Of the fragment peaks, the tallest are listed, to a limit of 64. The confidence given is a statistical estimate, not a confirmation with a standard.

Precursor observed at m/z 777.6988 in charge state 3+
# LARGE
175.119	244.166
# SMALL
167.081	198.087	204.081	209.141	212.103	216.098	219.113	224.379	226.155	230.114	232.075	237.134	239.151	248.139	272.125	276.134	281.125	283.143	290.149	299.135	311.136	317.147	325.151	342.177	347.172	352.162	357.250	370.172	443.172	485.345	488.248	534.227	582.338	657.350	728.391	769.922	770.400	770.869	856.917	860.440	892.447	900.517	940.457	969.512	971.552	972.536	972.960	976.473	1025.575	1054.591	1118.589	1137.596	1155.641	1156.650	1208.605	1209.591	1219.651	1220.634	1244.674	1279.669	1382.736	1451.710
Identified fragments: 244.166 y2 +PK; 357.250 y3 +I; 485.345 y4 +K; 900.517 y8; 971.552 y9 +A; 1118.589 y10 +M(+15.99); 856.917 y16(2+); 892.447 y17(2+) +A; 216.098 b3 +SAG; 317.147 b4 +T; 226.155 y2-H2O; 1054.591 y10-CH4SO; 1155.641 y11-CH4SO; 860.440 y17-CH4SO(2+); 198.087 b3-H2O; 299.135 b4-H2O; 370.172 b5-H2O; 212.103 internal-AGT-H2O; 230.114 internal-AGT; 1156.650 y11-CH4SO isotope
Plausible peptides:
  SAGTAC(+57.02)AGGFTMTM(+15.99)AGTEQKIPK 98%
Mods: carbamidomethylation on C6 and oxidation on M14; Bonds covered: 10 of 22; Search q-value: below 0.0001; Precursor neutral mass: 2330.075 Da

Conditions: Sample from Streptomyces peucetius subsp. caesius. For digestion, trypsin was used. Spectra were acquired by HCD fragmentation; the instrument was Q Exactive HF.